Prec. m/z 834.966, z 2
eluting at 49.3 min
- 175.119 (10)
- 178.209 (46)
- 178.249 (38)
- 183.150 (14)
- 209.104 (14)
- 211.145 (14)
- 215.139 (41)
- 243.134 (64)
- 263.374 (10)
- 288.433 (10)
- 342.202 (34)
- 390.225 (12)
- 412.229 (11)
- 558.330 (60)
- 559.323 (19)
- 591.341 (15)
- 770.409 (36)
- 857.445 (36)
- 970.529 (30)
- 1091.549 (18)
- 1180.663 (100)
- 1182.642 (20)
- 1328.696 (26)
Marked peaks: y5 at 558.33; y7 +PD at 770.41; y8 +S at 857.45; y9 +L at 970.53; y11 +PI at 1180.66; b2 +EI at 243.13; b3 +V at 342.20; a2 at 215.14; PI-CO internal at 183.15; PI internal at 211.15
Proposed peptide: EIVFPILSPDPAKDK
Confidence in the match: 99%
Calculated monoisotopic mass: 1667.9134 Da; Share of listed intensity explained: 63%; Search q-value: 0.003; Order taken from the database: E1-I2, P5-I6, P9-D10, P11-K15

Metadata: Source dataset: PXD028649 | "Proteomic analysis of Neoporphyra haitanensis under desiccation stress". Species sampled: Pyropia haitanensis. Sample conditions: material: thalli; treatment: hydrated (control). The proteins had been digested by trypsin. Note that the data were acquired on Orbitrap Fusion Lumos with HCD fragmentation.